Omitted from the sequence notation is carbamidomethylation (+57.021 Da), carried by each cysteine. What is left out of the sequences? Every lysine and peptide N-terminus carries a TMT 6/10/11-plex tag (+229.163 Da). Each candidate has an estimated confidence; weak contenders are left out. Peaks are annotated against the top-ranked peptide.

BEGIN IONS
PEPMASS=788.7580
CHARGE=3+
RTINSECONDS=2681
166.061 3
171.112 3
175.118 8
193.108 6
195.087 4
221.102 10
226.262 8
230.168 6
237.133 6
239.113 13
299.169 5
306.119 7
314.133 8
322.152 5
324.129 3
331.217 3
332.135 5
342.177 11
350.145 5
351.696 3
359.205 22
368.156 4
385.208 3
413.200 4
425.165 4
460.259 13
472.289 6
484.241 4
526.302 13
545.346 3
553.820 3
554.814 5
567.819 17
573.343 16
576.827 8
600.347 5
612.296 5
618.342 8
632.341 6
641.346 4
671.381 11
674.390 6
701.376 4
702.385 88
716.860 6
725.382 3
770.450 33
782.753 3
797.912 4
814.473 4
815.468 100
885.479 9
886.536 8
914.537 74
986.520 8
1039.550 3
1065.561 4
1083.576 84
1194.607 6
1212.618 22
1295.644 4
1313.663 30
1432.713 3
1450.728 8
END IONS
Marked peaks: {"internal VA": 171.11, "y1": 175.12, "internal HT-H2O": 221.10, "whole tag": 230.17, "internal VH": 237.13, "internal HT": 239.11, "internal VAQ": 299.17, "internal PTD": 314.13, "a1": 331.22, "y3-NH3": 342.18, "internal HTE-H2O": 350.15, "y3": 359.21, "internal HTE": 368.16, "internal PTDV": 413.20, "b2": 460.26, "y4": 472.29, "internal PTDVA": 484.24, "b7++": 526.30, "a3": 545.35, "b8-H2O++": 567.82, "b3": 573.34, "b8++": 576.83, "y5": 600.35, "internal PTDVAQ": 612.30, "b9-H2O++": 632.34, "b9++": 641.35, "y6": 671.38, "a4": 674.39, "b4": 702.39, "y13-H2O++": 716.86, "y7": 770.45, "parent-H2O+++": 782.75, "b12++": 797.91, "b5": 815.47, "y8": 885.48, "b6": 914.54, "y9": 986.52, "y10-H2O": 1065.56, "y10": 1083.58, "y11-H2O": 1194.61, "y11": 1212.62, "y12-H2O": 1295.64, "y12": 1313.66, "y13-H2O": 1432.71, "y13": 1450.73}
Top candidate: ETIELVHTEPTDVAQLPSR [probable]
Modifications: only the fixed ones
Elemental formula: C100[13C]4H171N26[15N]O35
Error: -0.6 ppm
Backbone bonds with an ion: 16 of 18
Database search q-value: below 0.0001
Measured neutral mass: 2363.252 Da
Order not shown by the fragments: E1-T2, P17-S18

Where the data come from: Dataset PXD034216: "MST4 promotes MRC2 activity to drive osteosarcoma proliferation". The sample material stems from Homo sapiens. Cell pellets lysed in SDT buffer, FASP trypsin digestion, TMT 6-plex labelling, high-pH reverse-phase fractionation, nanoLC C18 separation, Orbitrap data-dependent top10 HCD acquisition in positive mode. Recorded for this sample: strain: SaOS-2; material: osteosarcoma cells; tmt mix: MST4 overexpression and empty vector control, three replicates each. Proteins were cut into peptides with trypsin. MS2 spectra: HCD, acquired on Orbitrap Fusion.